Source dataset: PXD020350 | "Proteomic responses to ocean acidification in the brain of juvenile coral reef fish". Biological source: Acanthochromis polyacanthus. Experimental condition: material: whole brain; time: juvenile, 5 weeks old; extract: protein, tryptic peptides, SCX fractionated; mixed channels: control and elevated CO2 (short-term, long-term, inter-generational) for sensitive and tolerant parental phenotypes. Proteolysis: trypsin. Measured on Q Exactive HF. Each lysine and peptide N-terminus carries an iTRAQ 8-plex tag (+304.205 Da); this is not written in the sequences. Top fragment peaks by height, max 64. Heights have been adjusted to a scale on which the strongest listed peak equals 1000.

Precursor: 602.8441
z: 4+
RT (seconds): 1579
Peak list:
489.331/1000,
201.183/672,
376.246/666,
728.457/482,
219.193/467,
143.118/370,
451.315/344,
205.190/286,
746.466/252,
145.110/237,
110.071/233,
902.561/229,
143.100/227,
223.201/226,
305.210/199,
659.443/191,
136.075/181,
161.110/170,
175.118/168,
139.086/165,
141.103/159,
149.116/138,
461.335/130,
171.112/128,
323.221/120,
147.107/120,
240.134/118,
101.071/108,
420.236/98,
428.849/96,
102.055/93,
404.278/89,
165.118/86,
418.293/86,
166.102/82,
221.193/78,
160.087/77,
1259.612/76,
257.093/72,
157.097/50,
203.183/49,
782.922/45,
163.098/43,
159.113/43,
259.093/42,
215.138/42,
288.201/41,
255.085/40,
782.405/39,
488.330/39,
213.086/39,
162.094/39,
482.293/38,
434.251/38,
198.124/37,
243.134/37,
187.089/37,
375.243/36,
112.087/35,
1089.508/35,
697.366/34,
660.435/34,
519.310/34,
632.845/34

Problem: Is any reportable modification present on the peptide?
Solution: No, there is none to report.

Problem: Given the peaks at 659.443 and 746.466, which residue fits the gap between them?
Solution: It works out to 87.023, which fits serine (S) (residue mass 87.032).

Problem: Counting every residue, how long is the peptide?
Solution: Length: 17 residues.

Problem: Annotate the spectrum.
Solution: 451.315 = y1 +K, 482.293 = y5²⁺, 632.845 = y8²⁺ +ADD, 697.366 = y9²⁺ +E, 782.405 = y11²⁺ +GI, 376.246 = b1 +A, 489.331 = b2 +I, 659.443 = b4 +LG, 746.466 = b5 +S, 902.561 = b7 +VG, 660.435 = y3-H2O, 728.457 = b5-H2O, 461.335 = a2, 102.055 = imm. E, 112.087 = imm. R-NH3, 305.210 = cleaved tag

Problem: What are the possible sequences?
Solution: AILGSVGIEADDERLNK
Confidence: 0.99

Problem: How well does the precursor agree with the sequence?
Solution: Using the theoretical m/z of 602.8456, one obtains an error of -2.5 ppm.

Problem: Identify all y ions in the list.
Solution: y1, y5, y8, y9 and y11.

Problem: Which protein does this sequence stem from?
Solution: Large ribosomal subunit protein P2 (A0A3Q1GGV1), residues 25 to 41.